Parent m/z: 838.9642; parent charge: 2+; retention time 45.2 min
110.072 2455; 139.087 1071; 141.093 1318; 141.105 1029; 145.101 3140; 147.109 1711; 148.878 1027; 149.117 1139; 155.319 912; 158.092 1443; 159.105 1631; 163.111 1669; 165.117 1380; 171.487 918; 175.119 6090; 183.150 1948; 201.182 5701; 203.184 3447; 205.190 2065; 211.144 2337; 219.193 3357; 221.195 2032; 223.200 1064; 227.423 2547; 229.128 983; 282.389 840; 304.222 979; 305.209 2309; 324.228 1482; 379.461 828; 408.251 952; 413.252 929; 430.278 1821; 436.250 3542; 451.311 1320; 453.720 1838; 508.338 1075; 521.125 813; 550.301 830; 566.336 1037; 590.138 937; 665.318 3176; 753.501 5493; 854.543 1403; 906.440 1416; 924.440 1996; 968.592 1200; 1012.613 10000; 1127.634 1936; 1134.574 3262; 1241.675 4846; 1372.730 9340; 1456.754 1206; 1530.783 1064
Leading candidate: [iTRAQ8plex]-MNDGTTPLILAAR, almost certain, 99%
Molecular formula: C65[13C]7H125N20[15N]O22S
Calculated mass: 1675.9234 Da
Precursor mass error: -5.7 ppm
Matched intensity: 46%
Bonds covered: 8 of 12
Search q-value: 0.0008
Precursor neutral mass: 1675.914 Da
Stretches of unproven order: G4-T5, P7-L8, L10-A12
Assignments: {"y(1)-NH3": 158.092, "y(1)": 175.119, "PL-CO internal": 183.150, "PL internal": 211.144, "y(2)-NH3": 229.128, "PLI internal": 324.228, "a(1)": 408.251, "y(4)-NH3": 413.252, "y(4)": 430.278, "b(1)": 436.250, "b(2)": 550.301, "b(3)": 665.318, "y(7)": 753.501, "y(8)": 854.543, "b(6)-H2O": 906.440, "b(6)": 924.440, "y(10)": 1012.613, "y(11)": 1127.634, "b(8)": 1134.574, "y(12)": 1241.675}

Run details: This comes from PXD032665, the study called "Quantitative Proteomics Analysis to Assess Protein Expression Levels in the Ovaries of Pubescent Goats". The biological source of the sample is Capra hircus. Conditions of this sample: strain: Anhui white goat; material: ovary; itraq mix: prepubertal and pubertal ovaries. The proteins underwent trypsin digestion. The instrument used was Q Exactive HF.